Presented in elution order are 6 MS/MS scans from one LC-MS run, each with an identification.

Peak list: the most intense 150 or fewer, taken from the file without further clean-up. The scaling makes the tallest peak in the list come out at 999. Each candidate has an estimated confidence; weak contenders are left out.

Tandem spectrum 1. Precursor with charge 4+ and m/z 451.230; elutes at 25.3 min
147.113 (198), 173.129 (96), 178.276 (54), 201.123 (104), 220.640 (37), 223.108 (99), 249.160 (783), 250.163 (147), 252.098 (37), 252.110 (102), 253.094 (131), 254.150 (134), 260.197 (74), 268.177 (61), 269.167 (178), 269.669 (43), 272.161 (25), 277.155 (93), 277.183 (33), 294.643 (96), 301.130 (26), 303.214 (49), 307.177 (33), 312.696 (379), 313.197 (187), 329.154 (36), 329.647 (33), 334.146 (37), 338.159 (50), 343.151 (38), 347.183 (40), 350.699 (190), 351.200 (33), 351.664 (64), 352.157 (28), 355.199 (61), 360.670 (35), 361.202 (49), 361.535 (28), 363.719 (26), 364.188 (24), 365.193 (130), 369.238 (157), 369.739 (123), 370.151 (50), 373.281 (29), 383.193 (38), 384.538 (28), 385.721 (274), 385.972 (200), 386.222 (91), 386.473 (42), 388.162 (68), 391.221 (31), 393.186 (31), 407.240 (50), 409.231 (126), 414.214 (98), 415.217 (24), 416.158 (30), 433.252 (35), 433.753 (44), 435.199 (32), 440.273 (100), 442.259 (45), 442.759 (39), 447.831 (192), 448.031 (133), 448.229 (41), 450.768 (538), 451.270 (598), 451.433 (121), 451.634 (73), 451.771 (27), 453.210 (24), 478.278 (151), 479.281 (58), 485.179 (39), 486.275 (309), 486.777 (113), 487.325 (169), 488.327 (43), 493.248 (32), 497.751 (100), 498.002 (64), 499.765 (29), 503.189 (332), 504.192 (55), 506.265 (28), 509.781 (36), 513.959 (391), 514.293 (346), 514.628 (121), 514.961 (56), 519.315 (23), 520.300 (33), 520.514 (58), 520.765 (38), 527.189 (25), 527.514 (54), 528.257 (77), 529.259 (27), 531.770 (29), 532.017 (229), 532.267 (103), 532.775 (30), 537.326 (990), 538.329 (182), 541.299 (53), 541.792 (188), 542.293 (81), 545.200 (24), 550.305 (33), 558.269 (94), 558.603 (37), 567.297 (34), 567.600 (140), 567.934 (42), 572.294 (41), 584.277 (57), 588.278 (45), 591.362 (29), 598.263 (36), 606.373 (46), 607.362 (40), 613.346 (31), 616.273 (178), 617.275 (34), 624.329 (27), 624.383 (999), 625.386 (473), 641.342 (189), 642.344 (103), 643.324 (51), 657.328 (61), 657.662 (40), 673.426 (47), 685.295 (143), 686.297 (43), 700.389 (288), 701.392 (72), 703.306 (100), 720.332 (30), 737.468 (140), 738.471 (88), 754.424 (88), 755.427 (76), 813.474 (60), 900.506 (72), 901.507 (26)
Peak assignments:
  147.113 y1
  303.214 y2
  440.273 y3
  220.640 y3++
  537.326 y4
  269.167 y4++
  700.389 y5
  350.699 y5++
  813.474 y6
  407.240 y6++
  900.506 y7
  486.275 y8++
  550.305 y9++
  572.294 y14+++
  388.162 b3
  503.189 b4
  252.098 b4++
  616.273 b5
  703.306 b6
  352.157 b6++
  519.315 y4-H2O
  520.300 y4-NH3
  541.299 y9-H2O++
  541.792 y9-NH3++
  370.151 b3-H2O
  485.179 b4-H2O
  598.263 b5-H2O
  685.295 b6-H2O
  343.151 b6-H2O++
  223.108 a2
  588.278 a5
  254.150 int ASL-H2O
  272.161 int ASL
  364.188 int SLY
  391.221 int PHR
  416.158 int YHD
  453.210 int HDLS
  269.669 y4++ M+1
  351.200 y5++ M+1
  486.777 y8++ M+1
  504.192 b4 M+1
  538.329 y4 M+1
  542.293 y9-NH3++ M+1
  617.275 b5 M+1
  686.297 b6-H2O M+1
  701.392 y5 M+1
  901.507 y7 M+1
Possible identities:
#1 SYHDLSQASLYPHRK: high
Chemical formula: C80H120N24O24; Bond coverage: 13 of 14; Residues the ladder does not order: Y2-H3
Likely interfering peptide: YIHNLLK (2+), giving y2 260.197, b2 277.155, y3 373.281, b3 414.214, y4 487.325, b4 528.257, y5 624.383, b5 641.342, y6 737.468, b6 754.424

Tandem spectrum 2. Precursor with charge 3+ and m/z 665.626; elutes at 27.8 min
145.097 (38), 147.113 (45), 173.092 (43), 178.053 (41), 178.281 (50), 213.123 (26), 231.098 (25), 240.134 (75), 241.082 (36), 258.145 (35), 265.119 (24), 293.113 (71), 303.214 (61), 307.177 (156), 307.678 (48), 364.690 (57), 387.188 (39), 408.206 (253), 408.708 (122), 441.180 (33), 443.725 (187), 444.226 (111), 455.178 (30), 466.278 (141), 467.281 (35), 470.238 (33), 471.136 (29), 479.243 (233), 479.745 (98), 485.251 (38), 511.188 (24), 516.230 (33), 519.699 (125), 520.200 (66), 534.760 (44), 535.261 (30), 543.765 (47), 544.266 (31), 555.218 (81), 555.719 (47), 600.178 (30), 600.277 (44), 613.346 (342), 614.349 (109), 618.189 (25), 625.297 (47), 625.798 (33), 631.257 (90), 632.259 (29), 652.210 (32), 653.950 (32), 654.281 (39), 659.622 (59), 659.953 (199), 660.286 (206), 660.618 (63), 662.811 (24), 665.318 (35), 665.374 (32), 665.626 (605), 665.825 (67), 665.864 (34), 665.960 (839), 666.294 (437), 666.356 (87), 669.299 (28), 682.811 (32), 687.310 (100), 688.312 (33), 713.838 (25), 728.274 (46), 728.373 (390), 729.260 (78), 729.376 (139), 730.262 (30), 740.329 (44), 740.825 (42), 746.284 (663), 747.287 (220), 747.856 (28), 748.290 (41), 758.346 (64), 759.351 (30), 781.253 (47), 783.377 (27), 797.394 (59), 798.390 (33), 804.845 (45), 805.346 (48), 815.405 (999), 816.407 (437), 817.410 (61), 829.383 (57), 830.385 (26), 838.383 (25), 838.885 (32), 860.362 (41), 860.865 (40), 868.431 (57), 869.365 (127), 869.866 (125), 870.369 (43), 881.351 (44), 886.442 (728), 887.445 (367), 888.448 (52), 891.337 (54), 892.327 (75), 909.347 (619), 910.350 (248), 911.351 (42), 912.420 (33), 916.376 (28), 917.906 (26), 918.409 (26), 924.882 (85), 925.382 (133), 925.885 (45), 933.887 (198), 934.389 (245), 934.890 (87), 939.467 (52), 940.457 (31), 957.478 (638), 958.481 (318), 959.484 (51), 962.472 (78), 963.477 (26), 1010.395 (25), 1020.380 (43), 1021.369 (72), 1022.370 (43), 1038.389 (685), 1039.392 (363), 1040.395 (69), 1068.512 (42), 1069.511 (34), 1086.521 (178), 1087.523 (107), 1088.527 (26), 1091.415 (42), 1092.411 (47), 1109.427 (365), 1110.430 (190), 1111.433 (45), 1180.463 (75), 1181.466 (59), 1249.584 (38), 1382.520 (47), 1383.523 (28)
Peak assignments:
  147.113 y1
  303.214 y2
  466.278 y3
  613.346 y4
  307.177 y4++
  728.373 y5
  364.690 y5++
  815.405 y6
  408.206 y6++
  886.442 y7
  443.725 y7++
  957.478 y8
  479.243 y8++
  1086.521 y9
  543.765 y9++
  1249.584 y10
  625.297 y10++
  682.811 y11++
  740.329 y12++
  804.845 y13++
  869.365 y14++
  933.887 y15++
  258.145 b2
  387.188 b3
  516.230 b4
  631.257 b5
  746.284 b6
  909.347 b7
  455.178 b7++
  1038.389 b8
  519.699 b8++
  1109.427 b9
  555.218 b9++
  1180.463 b10
  1382.520 b12
  924.882 b15++
  797.394 y6-H2O
  868.431 y7-H2O
  939.467 y8-H2O
  940.457 y8-NH3
  470.238 y8-H2O++
  1068.512 y9-H2O
  534.760 y9-H2O++
  860.362 y14-H2O++
  925.382 y15-NH3++
  240.134 b2-H2O
  728.274 b6-H2O
  729.260 b6-NH3
  891.337 b7-H2O
  892.327 b7-NH3
  1020.380 b8-H2O
  1021.369 b8-NH3
  511.188 b8-NH3++
  1091.415 b9-H2O
  1092.411 b9-NH3
  916.376 b15-NH3++
  881.351 a7
  1010.395 a8
  659.622 p-H2O+++
  659.953 p-NH3+++
  665.626 p+++
  265.119 int YE-CO
  293.113 int YE
  307.678 y4++ M+1
  408.708 y6++ M+1
  444.226 y7++ M+1
  467.281 y3 M+1
  479.745 y8++ M+1
  520.200 b8++ M+1
  535.261 y9-H2O++ M+1
  544.266 y9++ M+1
  555.719 b9++ M+1
  614.349 y4 M+1
  625.798 y10++ M+1
  632.259 b5 M+1
  660.286 p-NH3+++ M+1
  660.618 p-NH3+++ M+2
  665.960 p+++ M+1
  666.294 p+++ M+2
  729.376 y5 M+1
  730.262 b6-NH3 M+1
  740.825 y12++ M+1
  747.287 b6 M+1
  748.290 b6 M+2
  805.346 y13++ M+1
  816.407 y6 M+1
  817.410 y6 M+2
  860.865 y14-H2O++ M+1
  869.866 y14++ M+1
  870.369 y14++ M+2
  887.445 y7 M+1
  888.448 y7 M+2
  910.350 b7 M+1
  911.351 b7 M+2
  925.885 y15-NH3++ M+1
  934.389 y15++ M+1
  934.890 y15++ M+2
  958.481 y8 M+1
  959.484 y8 M+2
  1022.370 b8-NH3 M+1
  1039.392 b8 M+1
  1040.395 b8 M+2
  1069.511 y9-H2O M+1
  1087.523 y9 M+1
  1088.527 y9 M+2
  1110.430 b9 M+1
  1111.433 b9 M+2
  1181.466 b10 M+1
  1383.523 b12 M+1
Possible identities:
#1 KEEEDDYEAASDFYRK: high
Chemical formula: C86H123N21O34; Bond coverage: 15 of 15; Residues the ladder does not order: none

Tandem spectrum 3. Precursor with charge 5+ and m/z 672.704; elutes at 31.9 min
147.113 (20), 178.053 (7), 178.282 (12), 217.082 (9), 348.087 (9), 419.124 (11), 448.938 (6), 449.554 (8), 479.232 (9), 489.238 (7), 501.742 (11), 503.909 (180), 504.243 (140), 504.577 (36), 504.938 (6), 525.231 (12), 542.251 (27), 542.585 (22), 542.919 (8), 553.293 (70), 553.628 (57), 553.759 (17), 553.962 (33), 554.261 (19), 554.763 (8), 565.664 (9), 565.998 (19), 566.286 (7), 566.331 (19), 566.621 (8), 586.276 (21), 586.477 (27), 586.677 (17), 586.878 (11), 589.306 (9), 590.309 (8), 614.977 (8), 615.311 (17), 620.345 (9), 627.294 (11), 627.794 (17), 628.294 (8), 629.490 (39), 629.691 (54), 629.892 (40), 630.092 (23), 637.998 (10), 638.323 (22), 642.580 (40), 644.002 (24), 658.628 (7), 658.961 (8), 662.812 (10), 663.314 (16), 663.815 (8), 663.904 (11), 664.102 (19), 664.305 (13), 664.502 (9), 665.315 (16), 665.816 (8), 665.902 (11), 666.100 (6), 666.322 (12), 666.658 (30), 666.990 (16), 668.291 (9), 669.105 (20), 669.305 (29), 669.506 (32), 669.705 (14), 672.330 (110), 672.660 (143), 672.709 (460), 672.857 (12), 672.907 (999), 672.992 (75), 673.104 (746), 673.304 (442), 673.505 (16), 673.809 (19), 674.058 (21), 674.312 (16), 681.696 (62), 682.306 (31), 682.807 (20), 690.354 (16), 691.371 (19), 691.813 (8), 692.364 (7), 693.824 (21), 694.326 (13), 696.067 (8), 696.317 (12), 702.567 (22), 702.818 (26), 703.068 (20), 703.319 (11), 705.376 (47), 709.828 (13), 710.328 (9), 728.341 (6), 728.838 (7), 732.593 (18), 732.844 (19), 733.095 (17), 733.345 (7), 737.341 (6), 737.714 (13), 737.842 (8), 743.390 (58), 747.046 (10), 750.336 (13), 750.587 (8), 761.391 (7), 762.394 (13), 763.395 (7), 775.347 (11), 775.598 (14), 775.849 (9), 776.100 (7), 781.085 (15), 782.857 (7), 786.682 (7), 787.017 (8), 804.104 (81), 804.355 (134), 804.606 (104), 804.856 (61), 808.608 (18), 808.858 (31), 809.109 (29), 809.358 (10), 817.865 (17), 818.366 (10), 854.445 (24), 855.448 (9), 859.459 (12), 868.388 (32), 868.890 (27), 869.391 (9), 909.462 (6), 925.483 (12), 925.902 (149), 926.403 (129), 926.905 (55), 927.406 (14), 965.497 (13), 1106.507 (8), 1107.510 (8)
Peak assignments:
  147.113 y1
  668.291 y6
  449.554 y12+++
  503.909 y13+++
  542.251 y14+++
  658.628 y17+++
  786.682 y21+++
  629.490 y27^5
  217.082 b2
  501.742 b8++
  693.824 b12++
  737.341 b13++
  868.388 b15++
  925.902 b16++
  665.315 y12-NH3++
  804.355 y14-NH3++
  627.794 b11-NH3++
  728.341 b13-H2O++
  669.105 p-H2O^5
  669.305 p-NH3^5
  672.709 p^5
  504.243 y13+++ M+1
  504.577 y13+++ M+2
  542.585 y14+++ M+1
  542.919 y14+++ M+2
  628.294 b11-NH3++ M+1
  629.691 y27^5 M+1
  629.892 y27^5 M+2
  630.092 y27^5 M+3
  658.961 y17+++ M+1
  665.816 y12-NH3++ M+1
  666.322 y12-NH3++ M+2
  669.506 p-NH3^5 M+1
  669.705 p-NH3^5 M+2
  672.907 p^5 M+1
  673.104 p^5 M+2
  673.304 p^5 M+3
  694.326 b12++ M+1
  728.838 b13-H2O++ M+1
  737.842 b13++ M+1
  787.017 y21+++ M+1
  804.856 y14-NH3++ M+1
  868.890 b15++ M+1
  869.391 b15++ M+2
  926.403 b16++ M+1
  926.905 b16++ M+2
  927.406 b16++ M+3
Possible identities:
#1 TDTDWRARPATDSFDDYPPRRGDDSFGDK: fairly high
Chemical formula: C143H207N43O52; Bond coverage: 9 of 28; Residues the ladder does not order: T1-D2, T3-R8, P9-D12, F14-D15, P18-D23, D24-D28

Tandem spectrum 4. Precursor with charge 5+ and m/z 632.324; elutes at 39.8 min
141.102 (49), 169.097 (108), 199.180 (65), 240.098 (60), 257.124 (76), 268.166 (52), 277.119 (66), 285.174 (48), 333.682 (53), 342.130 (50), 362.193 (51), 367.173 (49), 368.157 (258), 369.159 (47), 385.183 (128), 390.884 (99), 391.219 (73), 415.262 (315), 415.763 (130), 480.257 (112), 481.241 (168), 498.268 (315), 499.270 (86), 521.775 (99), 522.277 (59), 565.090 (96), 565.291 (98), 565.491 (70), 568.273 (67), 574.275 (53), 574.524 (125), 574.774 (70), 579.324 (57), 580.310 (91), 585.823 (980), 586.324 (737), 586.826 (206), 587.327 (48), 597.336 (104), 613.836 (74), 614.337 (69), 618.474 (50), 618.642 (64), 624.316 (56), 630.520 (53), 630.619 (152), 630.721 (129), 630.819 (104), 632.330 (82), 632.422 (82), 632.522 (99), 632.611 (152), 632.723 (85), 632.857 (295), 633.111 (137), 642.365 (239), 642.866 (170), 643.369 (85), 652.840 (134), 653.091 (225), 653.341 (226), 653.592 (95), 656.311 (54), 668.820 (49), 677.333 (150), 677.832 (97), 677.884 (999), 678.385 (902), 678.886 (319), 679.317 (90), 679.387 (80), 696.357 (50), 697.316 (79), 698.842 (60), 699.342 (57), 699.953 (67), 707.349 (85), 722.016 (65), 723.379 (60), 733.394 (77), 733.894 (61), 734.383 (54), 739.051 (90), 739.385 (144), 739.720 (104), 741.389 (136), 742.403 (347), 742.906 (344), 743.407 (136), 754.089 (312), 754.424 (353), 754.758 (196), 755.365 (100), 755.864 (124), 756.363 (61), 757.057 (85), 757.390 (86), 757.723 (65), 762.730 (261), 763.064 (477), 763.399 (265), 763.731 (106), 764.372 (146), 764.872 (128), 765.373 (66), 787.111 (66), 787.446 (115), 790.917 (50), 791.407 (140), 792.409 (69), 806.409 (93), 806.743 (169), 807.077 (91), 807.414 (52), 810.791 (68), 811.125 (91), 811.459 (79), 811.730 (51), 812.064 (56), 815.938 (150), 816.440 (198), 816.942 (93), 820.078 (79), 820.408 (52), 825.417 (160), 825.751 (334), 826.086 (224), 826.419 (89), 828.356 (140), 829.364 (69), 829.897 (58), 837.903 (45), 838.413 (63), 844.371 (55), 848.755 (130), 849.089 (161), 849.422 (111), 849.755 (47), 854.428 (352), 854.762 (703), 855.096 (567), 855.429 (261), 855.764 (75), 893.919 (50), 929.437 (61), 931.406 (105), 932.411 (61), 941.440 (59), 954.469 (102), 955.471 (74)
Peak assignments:
  415.262 y6++
  585.823 y9++
  390.884 y9+++
  642.365 y10++
  677.884 y11++
  742.403 y12++
  815.938 y13++
  739.051 y18+++
  762.730 y19+++
  806.409 y20+++
  825.417 y21+++
  854.428 y22+++
  257.124 b2
  385.183 b3
  498.268 b4
  597.336 b5
  741.389 b7
  707.349 b13++
  764.372 b14++
  837.903 b15++
  733.394 y12-H2O++
  240.098 b2-NH3
  367.173 b3-H2O
  368.157 b3-NH3
  480.257 b4-H2O
  481.241 b4-NH3
  579.324 b5-H2O
  580.310 b5-NH3
  723.379 b7-H2O
  698.842 b13-NH3++
  755.365 b14-H2O++
  755.864 b14-NH3++
  893.919 b16-NH3++
  929.437 b17-NH3++
  632.330 p^5
  277.119 int FE
  342.130 int PED
  369.159 b3-NH3 M+1
  391.219 y9+++ M+1
  415.763 y6++ M+1
  499.270 b4 M+1
  586.324 y9++ M+1
  586.826 y9++ M+2
  587.327 y9++ M+3
  642.866 y10++ M+1
  643.369 y10++ M+2
  678.385 y11++ M+1
  678.886 y11++ M+2
  679.387 y11++ M+3
  699.342 b13-NH3++ M+1
  733.894 y12-H2O++ M+1
  739.385 y18+++ M+1
  739.720 y18+++ M+2
  742.906 y12++ M+1
  743.407 y12++ M+2
  756.363 b14-NH3++ M+1
  763.064 y19+++ M+1
  763.399 y19+++ M+2
  763.731 y19+++ M+3
  764.872 b14++ M+1
  765.373 b14++ M+2
  806.743 y20+++ M+1
  807.077 y20+++ M+2
  807.414 y20+++ M+3
  816.440 y13++ M+1
  816.942 y13++ M+2
  825.751 y21+++ M+1
  826.086 y21+++ M+2
  826.419 y21+++ M+3
  854.762 y22+++ M+1
  855.096 y22+++ M+2
  855.429 y22+++ M+3
Possible identities:
#1 QQQLVSGMAERNANFEALPEDWRARLK: high
Chemical formula: C136H217N43O42S; Bond coverage: 15 of 26; Residues the ladder does not order: E10-A13, P19-D21, W22-K27

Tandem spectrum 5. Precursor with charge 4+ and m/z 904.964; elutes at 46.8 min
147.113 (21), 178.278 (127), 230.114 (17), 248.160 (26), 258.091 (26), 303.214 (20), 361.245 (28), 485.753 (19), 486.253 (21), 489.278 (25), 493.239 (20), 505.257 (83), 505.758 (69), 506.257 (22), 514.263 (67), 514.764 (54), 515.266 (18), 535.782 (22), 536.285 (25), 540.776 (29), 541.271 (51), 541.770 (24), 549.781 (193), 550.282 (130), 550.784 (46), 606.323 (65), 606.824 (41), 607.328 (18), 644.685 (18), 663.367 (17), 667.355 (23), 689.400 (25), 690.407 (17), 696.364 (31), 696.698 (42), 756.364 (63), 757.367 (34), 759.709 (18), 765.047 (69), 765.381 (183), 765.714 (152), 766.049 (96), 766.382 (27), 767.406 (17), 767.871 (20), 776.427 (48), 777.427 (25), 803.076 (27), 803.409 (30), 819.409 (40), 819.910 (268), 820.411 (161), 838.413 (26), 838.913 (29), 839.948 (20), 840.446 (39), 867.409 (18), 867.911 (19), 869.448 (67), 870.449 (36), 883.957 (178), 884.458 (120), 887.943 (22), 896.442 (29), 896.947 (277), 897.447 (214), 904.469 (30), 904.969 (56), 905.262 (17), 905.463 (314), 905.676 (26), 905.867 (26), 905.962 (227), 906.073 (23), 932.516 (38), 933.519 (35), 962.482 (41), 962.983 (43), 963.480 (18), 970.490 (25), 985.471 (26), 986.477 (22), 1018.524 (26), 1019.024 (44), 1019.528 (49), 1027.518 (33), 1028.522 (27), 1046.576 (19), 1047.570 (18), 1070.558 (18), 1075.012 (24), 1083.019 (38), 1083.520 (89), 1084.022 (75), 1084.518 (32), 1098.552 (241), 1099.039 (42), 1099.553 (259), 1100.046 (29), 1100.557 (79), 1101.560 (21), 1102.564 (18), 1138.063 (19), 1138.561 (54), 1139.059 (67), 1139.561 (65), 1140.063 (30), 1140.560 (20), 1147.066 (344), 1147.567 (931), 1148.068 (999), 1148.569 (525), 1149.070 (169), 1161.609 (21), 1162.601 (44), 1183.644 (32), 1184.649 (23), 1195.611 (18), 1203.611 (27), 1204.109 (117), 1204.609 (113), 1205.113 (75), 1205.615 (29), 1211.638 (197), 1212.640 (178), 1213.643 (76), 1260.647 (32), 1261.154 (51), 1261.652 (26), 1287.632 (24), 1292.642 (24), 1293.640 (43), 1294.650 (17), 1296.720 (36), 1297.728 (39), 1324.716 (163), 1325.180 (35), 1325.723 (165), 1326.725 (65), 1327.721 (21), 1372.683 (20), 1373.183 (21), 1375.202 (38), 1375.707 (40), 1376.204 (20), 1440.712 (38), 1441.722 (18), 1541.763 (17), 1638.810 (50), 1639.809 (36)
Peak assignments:
  147.113 y1
  303.214 y2
  489.278 y4
  689.400 y6
  776.427 y7
  932.516 y9
  839.948 y15++
  1018.524 y18++
  1147.066 y20++
  765.047 y20+++
  1203.611 y21++
  756.364 b6
  869.448 b7
  970.490 b8
  485.753 b8++
  1027.518 b9
  514.263 b9++
  1098.552 b10
  549.781 b10++
  1211.638 b11
  606.323 b11++
  1324.716 b12
  1138.063 y20-H2O++
  1138.561 y20-NH3++
  505.257 b9-H2O++
  540.776 b10-H2O++
  541.271 b10-NH3++
  896.947 b16-NH3++
  1070.558 a10
  1183.644 a11
  1296.720 a12
  904.969 p++++
  230.114 int TGA
  486.253 b8++ M+1
  505.758 b9-H2O++ M+1
  506.257 b9-H2O++ M+2
  514.764 b9++ M+1
  515.266 b9++ M+2
  541.770 b10-NH3++ M+1
  550.282 b10++ M+1
  550.784 b10++ M+2
  606.824 b11++ M+1
  607.328 b11++ M+2
  690.407 y6 M+1
  757.367 b6 M+1
  765.381 y20+++ M+1
  765.714 y20+++ M+2
  766.049 y20+++ M+3
  777.427 y7 M+1
  840.446 y15++ M+1
  870.449 b7 M+1
  897.447 b16-NH3++ M+1
  933.519 y9 M+1
  1019.024 y18++ M+1
  1019.528 y18++ M+2
  1028.522 b9 M+1
  1099.553 b10 M+1
  1100.557 b10 M+2
  1101.560 b10 M+3
  1139.059 y20-NH3++ M+1
  1139.561 y20-NH3++ M+2
  1140.063 y20-NH3++ M+3
  1184.649 a11 M+1
  1212.640 b11 M+1
  1213.643 b11 M+2
  1297.728 a12 M+1
  1325.723 b12 M+1
  1326.725 b12 M+2
  1327.721 b12 M+3
Possible identities:
#1 NIRENEITGALLPC(cam)LDESRFENLGVSSLGERK: high
Chemical formula: C153H254N46O53S; Bond coverage: 15 of 31; Residues the ladder does not order: N1-E6, P13-C14, L15-E17, S18-L23, G24-V25, S27-L28, G29-E30

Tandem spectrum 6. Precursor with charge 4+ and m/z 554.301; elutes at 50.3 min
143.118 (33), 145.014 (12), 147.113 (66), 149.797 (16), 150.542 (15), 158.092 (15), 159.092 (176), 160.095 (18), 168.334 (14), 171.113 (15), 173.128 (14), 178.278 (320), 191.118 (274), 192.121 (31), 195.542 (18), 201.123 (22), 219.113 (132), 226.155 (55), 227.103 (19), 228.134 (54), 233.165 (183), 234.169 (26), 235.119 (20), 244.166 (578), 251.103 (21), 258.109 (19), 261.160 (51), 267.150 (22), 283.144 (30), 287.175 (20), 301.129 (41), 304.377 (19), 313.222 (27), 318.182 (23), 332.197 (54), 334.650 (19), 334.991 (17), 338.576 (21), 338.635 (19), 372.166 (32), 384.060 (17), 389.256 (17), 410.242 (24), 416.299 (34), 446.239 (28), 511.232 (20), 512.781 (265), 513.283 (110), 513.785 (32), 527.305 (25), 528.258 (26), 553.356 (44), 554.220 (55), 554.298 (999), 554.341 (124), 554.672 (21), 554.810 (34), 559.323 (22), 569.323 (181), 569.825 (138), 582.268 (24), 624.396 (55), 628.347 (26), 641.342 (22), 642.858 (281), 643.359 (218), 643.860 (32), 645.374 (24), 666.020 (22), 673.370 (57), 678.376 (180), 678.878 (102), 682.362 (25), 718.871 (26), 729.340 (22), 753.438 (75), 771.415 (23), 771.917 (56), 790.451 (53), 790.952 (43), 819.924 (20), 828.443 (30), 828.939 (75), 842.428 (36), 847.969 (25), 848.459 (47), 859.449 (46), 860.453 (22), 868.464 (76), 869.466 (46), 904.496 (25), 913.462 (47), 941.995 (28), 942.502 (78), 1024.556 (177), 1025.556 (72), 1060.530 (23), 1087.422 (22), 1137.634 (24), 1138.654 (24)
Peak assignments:
  147.113 y1
  416.299 y3
  624.396 y5
  753.438 y6
  868.464 y7
  1024.556 y9
  512.781 y9++
  1137.634 y10
  569.323 y10++
  642.858 y11++
  678.376 y12++
  771.415 y13++
  828.443 y14++
  941.995 y17++
  666.020 y18+++
  219.113 b2
  332.197 b3
  446.239 b5
  559.323 b6
  673.370 b7
  859.449 b8
  819.924 y14-NH3++
  904.496 y16-H2O++
  842.428 b8-NH3
  913.462 b9-NH3
  1060.530 b10-NH3
  191.118 a2
  645.374 a7
  554.298 p++++
  143.118 int LG-CO
  171.113 int LG
  228.134 int LN
  233.165 int FL-CO
  261.160 int FL
  301.129 int NW
  318.182 int FLG
  372.166 int NWA
  159.092 imm W
  160.095 imm W M+1
  192.121 a2 M+1
  234.169 int FL-CO M+1
  513.283 y9++ M+1
  513.785 y9++ M+2
  569.825 y10++ M+1
  643.359 y11++ M+1
  643.860 y11++ M+2
  678.878 y12++ M+1
  860.453 b8 M+1
  869.466 y7 M+1
  1025.556 y9 M+1
Possible identities:
#1 AFLGGLNWAFIGVDEAHRLK: high
Chemical formula: C104H156N28O26; Bond coverage: 14 of 19; Residues the ladder does not order: A1-F2, G12-V13, A16-H17, R18-L19

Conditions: The study's record names Homo sapiens and Mus musculus. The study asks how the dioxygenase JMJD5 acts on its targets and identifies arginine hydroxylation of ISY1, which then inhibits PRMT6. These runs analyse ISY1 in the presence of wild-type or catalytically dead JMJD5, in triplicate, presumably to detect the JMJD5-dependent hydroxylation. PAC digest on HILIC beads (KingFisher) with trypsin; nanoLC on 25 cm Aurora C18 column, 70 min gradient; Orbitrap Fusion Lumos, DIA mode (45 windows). Sample conditions: genotype: JMJD5 wild type. Cleaved with trypsin. Acquisition: HCD on Orbitrap Fusion Lumos.